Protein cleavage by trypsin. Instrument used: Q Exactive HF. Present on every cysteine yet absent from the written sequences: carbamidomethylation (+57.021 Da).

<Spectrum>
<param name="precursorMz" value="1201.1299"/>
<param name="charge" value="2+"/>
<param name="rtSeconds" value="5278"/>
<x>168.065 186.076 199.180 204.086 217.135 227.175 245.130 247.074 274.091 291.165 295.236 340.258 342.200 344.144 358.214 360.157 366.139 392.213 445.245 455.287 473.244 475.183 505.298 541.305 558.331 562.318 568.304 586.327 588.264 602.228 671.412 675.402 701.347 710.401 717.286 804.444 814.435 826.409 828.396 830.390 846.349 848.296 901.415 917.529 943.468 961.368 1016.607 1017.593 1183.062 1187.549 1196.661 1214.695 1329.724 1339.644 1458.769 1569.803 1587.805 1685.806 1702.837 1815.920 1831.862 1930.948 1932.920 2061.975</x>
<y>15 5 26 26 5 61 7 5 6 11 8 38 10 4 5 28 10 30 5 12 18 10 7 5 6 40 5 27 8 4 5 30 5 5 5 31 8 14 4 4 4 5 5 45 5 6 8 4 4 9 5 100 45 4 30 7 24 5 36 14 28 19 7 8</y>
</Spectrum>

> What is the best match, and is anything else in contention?
ILLMDLN[Deamidated]EEDPTVLELGITGSK (0.99)

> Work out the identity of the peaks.
199.180 = a2, 217.135 = internal-LM-CO, 227.175 = b2, 245.130 = internal-LM, 247.074 = internal-MD, 291.165 = y3, 340.258 = b3, 342.200 = internal-VLE, 344.144 = internal-DLN[Deamidated], 358.214 = internal-LLM, 360.157 = internal-LMD, 392.213 = y4, 455.287 = internal-VLEL, 473.244 = internal-LLMD, 475.183 = internal-MDLN[Deamidated], 505.298 = y5, 558.331 = a5, 562.318 = y6, 586.327 = b5, 675.402 = y7, 804.444 = y8, 814.435 = b7, 917.529 = y9, 1187.549 = b10, 1214.695 = y12, 1329.724 = y13, 1458.769 = y14, 1569.803 = y15-H2O, 1587.805 = y15, 1685.806 = y16-NH3, 1702.837 = y16, 1815.920 = y17, 1930.948 = y18, 2061.975 = y19

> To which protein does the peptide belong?
Serum paraoxonase/arylesterase 1 (PON1, P27169), residues 85 to 106.

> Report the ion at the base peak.
The annotation at m/z 1214.695 is y12, which stands for the last 12 residues (PTVLELGITGSK), charge 1+.

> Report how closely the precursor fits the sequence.
The mass error is +4.4 ppm, as the calculated m/z is 1201.1246.

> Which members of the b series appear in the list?
b2, b3, b5, b7 and b10.